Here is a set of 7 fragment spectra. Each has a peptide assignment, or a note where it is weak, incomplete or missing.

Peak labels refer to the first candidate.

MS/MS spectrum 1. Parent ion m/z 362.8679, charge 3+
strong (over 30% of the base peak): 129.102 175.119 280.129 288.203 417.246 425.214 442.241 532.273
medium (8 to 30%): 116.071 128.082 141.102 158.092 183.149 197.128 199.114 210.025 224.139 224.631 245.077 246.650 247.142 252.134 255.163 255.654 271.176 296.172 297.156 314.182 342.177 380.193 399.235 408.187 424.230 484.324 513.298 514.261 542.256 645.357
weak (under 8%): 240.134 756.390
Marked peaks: y1 +R = 175.119, y2 +I = 288.203, y3 +E = 417.246, y4 +D = 532.273, y5 +I = 645.357, b2 +(+57.02)-QK = 314.182, b3 +Q = 442.241, y2-17 = 271.176, y3-18 = 399.235, y4-18 = 514.261, y6-17 = 756.390, b2-18 = 296.172, b2-17 = 297.156, b3-18 = 424.230, b3-17 = 425.214, a1 = 158.092, DE internal = 245.077
Peptide candidates:
- (+57.02)-QKQIDEIR	tentative
- QK(+57.02)QIDEIR	speculative

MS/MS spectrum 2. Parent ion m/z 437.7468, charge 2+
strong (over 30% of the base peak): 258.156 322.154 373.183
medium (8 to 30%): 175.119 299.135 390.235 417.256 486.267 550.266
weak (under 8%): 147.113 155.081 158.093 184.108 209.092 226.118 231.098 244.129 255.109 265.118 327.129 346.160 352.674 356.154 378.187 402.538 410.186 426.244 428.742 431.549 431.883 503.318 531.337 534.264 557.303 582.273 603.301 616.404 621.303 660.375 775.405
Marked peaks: y1 +K = 147.113, y3 +N(+0.98)K = 390.235, y4 +I = 503.318, y5 +L = 616.404, b5-18 = 582.273, a2 = 231.098, precursor-18^2+ = 428.742
Peptide candidates:
- EELIN(+0.98)KK	fair

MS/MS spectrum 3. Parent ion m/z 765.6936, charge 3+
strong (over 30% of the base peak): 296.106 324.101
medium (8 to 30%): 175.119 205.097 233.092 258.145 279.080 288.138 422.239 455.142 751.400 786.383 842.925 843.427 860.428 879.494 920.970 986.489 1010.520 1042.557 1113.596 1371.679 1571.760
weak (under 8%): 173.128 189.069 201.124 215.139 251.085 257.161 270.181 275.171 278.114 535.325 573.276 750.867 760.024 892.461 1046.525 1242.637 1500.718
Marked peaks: y2 +QK = 275.171, y3 +F = 422.239, y4 +L = 535.325, y6 +SE = 751.400, y7 +K = 879.494, y8 +Y = 1042.557, y9 +A = 1113.596, y10 +E = 1242.637, y11 +E = 1371.679, y12 +E = 1500.718, y12^2+ = 750.867, y13 +A = 1571.760, y13^2+ = 786.383, y14^2+ +I = 842.925, y15^2+ +V = 892.461, y16^2+ +G = 920.970, y17^2+ +M = 986.489, b2 +C(+57.02)Y = 324.101, b3 +M = 455.142, y2-18 = 257.161, y2-17 = 258.145, a2 = 296.106, precursor-17^3+ = 760.024, MG internal = 189.069, GVI internal = 270.181, MGV internal = 288.138, y14^2+ 13C = 843.427
Peptide candidates:
- C(+57.02)YMGVIAEEEAYKSELFQK	firm

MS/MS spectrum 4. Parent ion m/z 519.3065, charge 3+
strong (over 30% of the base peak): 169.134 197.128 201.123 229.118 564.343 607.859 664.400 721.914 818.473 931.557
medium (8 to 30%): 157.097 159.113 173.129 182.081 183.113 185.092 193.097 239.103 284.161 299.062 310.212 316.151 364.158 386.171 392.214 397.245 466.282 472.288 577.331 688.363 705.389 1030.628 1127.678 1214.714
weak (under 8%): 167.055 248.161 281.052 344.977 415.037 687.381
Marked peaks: y2 +TK = 248.161, y4 +GS = 392.214, y5 +K(+57.02) = 577.331, y6 +Q = 705.389, y7 +L = 818.473, y8 +L = 931.557, y8^2+ = 466.282, y9 +V = 1030.628, y10 +P = 1127.678, y10^2+ = 564.343, y11 +S = 1214.714, y11^2+ = 607.859, y12^2+ +I = 664.400, y13^2+ +D = 721.914, b2 +ID = 229.118, y6-18 = 687.381, y6-17 = 688.363, a2 = 201.123, SP-28 internal = 157.097, PV-28 internal = 169.134, SP internal = 185.092, PV internal = 197.128, SPV internal = 284.161, PVL internal = 310.212, DIS internal = 316.151, ISPV internal = 397.245
Peptide candidates:
- IDISPVLLQK(+57.02)GSTK	fair

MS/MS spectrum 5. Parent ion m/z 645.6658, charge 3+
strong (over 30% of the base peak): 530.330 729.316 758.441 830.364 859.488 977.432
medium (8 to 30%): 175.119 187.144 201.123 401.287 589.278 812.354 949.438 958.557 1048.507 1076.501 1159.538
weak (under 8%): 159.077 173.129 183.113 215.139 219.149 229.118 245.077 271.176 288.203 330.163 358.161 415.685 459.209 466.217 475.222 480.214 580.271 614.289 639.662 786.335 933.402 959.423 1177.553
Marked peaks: y1 +R = 175.119, y2 +L = 288.203, y3 +I = 401.287, y4 +E = 530.330, y6 +LD = 758.441, y7 +T = 859.488, y8 +V = 958.557, b6 = 614.289, b7 +D = 729.316, b8 +T = 830.364, b8^2+ = 415.685, b9 +F = 977.432, b10 +V = 1076.501, b11 +T = 1177.553, b11^2+ = 589.278, y2-17 = 271.176, b8-18 = 812.354, b9-18 = 959.423, b9-18^2+ = 480.214, b11-18 = 1159.538, b11-18^2+ = 580.271, a2 = 159.077, a9 = 949.438, a10 = 1048.507, precursor-18^3+ = 639.662, VT-28 internal = 173.129, VT-18 internal = 183.113, TL-28 internal = 187.144, VT internal = 201.123, TL internal = 215.139, LD internal = 229.118, DE internal = 245.077, LDE internal = 358.161, TLDE internal = 459.209
Peptide candidates:
- DAVRGN(+0.98)DTFVTLDEILR	good

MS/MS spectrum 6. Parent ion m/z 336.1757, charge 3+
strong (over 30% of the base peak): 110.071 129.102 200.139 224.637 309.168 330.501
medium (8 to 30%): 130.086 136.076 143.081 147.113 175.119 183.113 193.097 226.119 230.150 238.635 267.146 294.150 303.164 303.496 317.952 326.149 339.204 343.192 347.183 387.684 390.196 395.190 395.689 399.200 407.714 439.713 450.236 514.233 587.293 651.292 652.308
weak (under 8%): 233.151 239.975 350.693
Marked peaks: y1 +K = 147.113, y2 +M(+15.99) = 294.150, y4 +GY = 514.233, y5 +H = 651.292, y5^2+ = 326.149, y7^2+ +NI = 439.713, y1-18 = 129.102, y1-17 = 130.086, y2-64 = 230.150, y4-64 = 450.236, y5-64 = 587.293, y7-64^2+ = 407.714, b2-17 = 226.119, b3-17 = 339.204, b4-17^2+ = 238.635, b5-17^2+ = 267.146, precursor-17^3+ = 330.501, imm H = 110.071, imm Y = 136.076
Peptide candidates:
- KNIHGYM(+15.99)K	firm

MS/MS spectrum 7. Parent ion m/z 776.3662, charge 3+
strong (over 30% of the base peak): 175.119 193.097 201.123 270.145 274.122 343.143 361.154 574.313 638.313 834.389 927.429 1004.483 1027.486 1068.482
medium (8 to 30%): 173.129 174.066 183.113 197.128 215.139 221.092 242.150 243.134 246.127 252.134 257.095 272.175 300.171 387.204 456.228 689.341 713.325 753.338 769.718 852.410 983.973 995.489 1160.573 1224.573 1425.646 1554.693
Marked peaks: y1 +R = 175.119, y5 = 638.313, y6 +N(+0.98) = 753.338, y7 +V = 852.410, y9 +SE = 1068.482, y11 +GV = 1224.573, y13 +NS = 1425.646, y13^2+ = 713.325, y14 +E = 1554.693, y15^2+ +L = 834.389, y16^2+ +W = 927.429, y17^2+ +L = 983.973, y18^2+ +S = 1027.486, b2 +LC(+57.02) = 274.122, b3 +S = 361.154, y5-64 = 574.313, y6-64 = 689.341, y9-64 = 1004.483, y11-64 = 1160.573, y18-64^2+ = 995.489, b3-18 = 343.143, b4-18 = 456.228, a2 = 246.127, SL-28 internal = 173.129, SL-18 internal = 183.113, SL internal = 201.123, LE-28 internal = 215.139, LE internal = 243.134, LW-28 internal = 272.175, LW internal = 300.171, SLW internal = 387.204
Peptide candidates:
- LC(+57.02)SLWLENSGVSEVN(+0.98)GM(+15.99)MKR	tentative
- LC(+57.02)SLWLENSGVSEVN(+0.98)GMM(+15.99)KR	tentative

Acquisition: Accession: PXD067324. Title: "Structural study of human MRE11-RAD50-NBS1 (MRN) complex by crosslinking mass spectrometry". The sample was prepared from Homo sapiens. Crosslinking mass spectrometry of purified recombinant human MRE11-RAD50-NBS1 (MRN) complex bound to DNA in the presence of ATM, to support cryo-EM structural models of DNA end sensing. One crosslinked gel sample was injected twice with two stepped collision energy settings. Proteolysis: trypsin. Source instrument: Orbitrap Exploris 480. Note that fragments of known charge are reported as if singly charged.